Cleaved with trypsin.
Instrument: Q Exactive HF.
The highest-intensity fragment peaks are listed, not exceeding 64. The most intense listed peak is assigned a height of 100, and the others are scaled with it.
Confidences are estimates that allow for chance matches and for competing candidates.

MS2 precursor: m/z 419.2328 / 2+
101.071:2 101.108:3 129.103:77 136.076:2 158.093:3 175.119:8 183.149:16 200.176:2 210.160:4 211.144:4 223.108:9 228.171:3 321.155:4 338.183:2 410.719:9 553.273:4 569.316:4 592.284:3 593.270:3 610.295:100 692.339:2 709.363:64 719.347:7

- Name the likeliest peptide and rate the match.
  KVGSQYR (prob. 0.99)

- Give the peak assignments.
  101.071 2 Imm-Q
101.108 3 a(1)
129.103 77 ?
136.076 2 Imm-Y
158.093 3 y(1)-NH3
175.119 8 y(1)
183.149 16 ?
200.176 2 a(2)
210.160 4 b(2)-H2O
211.144 4 b(2)-NH3
223.108 9 ?
228.171 3 b(2)
321.155 4 y(2)-NH3
338.183 2 y(2)
410.719 9 prec-NH3^2
553.273 4 y(4)
569.316 4 ?
592.284 3 y(5)-H2O
593.270 3 y(5)-NH3
610.295 100 y(5)
692.339 2 y(6)-NH3
709.363 64 y(6)
719.347 7 ?

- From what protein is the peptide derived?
  Complement factor B (CFB, P00751), residues 176 to 182.

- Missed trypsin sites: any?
  Missed cleavage count: 1; located after K1.